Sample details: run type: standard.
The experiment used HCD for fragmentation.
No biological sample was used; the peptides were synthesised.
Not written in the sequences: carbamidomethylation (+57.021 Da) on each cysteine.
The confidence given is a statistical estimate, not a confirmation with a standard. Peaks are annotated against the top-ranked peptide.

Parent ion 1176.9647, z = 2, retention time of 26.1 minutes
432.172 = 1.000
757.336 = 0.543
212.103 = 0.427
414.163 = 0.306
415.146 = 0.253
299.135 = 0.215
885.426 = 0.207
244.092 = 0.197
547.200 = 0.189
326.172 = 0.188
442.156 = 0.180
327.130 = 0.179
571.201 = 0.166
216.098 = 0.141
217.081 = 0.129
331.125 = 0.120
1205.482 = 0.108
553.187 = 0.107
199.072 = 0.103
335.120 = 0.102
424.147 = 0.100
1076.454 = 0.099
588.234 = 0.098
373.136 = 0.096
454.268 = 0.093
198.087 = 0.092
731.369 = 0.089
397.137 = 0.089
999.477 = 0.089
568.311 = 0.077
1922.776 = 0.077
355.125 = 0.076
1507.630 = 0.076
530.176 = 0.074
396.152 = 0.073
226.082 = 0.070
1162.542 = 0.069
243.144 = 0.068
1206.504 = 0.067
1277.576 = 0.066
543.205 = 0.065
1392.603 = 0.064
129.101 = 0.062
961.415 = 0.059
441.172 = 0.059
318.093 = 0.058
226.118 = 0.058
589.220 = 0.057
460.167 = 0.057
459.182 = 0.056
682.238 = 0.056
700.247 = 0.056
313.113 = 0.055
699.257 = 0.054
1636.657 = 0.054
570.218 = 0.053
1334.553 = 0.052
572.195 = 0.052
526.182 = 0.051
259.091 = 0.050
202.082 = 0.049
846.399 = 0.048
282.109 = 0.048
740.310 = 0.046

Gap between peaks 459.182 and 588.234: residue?
gap=129.052; residue=glutamate (E); residue mass=129.043

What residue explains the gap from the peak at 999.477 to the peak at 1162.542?
The step is 163.065; tyrosine (Y) has residue mass 163.063 and matches it.

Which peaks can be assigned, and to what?
y3+ +NSD (335.120), y4+ +P (432.172), y5+ +D (547.200), y7+ +PL (757.336), y8+ +K (885.426), y9+ +N (999.477), y10+ +Y (1162.542), y11+ +D (1277.576), y12+ +D (1392.603), y13+ +D (1507.630), y14+ +E (1636.657), b3+ +GAS (216.098), b5+ +EN (459.182), b6+ +E (588.234), y3-NH3+ (318.093), y4-H2O+ (414.163), y4-NH3+ (415.146), y5-NH3+ (530.176), y7-NH3+ (740.310), b3-H2O+ (198.087), b4-H2O+ (327.130), b5-H2O+ (441.172), b5-NH3+ (442.156), b6-H2O+ (570.218), b6-NH3+ (571.201), b7-H2O+ (699.257), b7-NH3+ (700.247), SE-H2O internal (199.072), NS internal (202.082), PN internal (212.103), SE internal (217.081), EN-H2O internal (226.082), NK internal (243.144), EN internal (244.092), EE internal (259.091), PNS internal (299.135), SEN-H2O internal (313.113), PLD internal (326.172), SEN internal (331.125), ENE-H2O internal (355.125), ENE internal (373.136), KPLD internal (454.268), SENE internal (460.167)

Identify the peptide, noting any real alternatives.
  GASENEEEDDDYNKPLDPNSD, 99%

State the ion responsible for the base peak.
The signal at m/z 432.172 is annotated y4+: the last 4 residues (PNSD), charge 1+.

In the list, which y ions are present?
y3, y4, y5, y7, y8, y9, y10, y11, y12, y13 and y14.

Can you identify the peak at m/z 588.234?
The ion b6+ accounts for m/z 588.234: the first 6 residues (GASENE), charge 1+.